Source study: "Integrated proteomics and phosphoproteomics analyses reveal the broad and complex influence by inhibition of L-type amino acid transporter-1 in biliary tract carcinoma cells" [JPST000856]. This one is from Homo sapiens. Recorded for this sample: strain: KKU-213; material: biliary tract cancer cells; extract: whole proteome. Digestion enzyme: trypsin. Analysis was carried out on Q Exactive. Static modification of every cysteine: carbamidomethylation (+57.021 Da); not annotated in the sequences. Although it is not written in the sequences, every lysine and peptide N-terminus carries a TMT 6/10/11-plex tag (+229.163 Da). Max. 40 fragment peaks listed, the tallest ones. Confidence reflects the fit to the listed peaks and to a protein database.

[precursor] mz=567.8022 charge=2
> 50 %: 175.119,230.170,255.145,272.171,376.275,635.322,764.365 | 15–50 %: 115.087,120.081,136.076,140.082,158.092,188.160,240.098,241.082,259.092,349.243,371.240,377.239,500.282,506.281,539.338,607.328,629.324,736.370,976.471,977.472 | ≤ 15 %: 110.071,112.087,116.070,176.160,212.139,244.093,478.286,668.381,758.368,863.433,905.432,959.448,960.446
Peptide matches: {"FEEEVPR": "very strong, 99%"}
Modifications: only the fixed ones
Elemental formula: C48[13C]4H80N11[15N]O16
Theoretical neutral mass: 1133.5920 Da
Mass error: -1.9 ppm
Intensity explained: 66%
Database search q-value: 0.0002
Source protein: Kinetochore protein NDC80 homolog (NDC80, O14777)
Location: 147-153
Species: Homo sapiens
Marked peaks:
mz,ion
112.087,immonium R-NH3
120.081,immonium F
158.092,y1-NH3
175.119,y1
230.170,cleaved tag
241.082,internal EE-H2O
255.145,y2-NH3
259.092,internal EE
272.171,y2
349.243,a1
371.240,y3
377.239,b1
478.286,a2
500.282,y4
506.281,b2
607.328,a3
629.324,y5
635.322,b3
736.370,a4
758.368,y6
764.365,b4
863.433,b5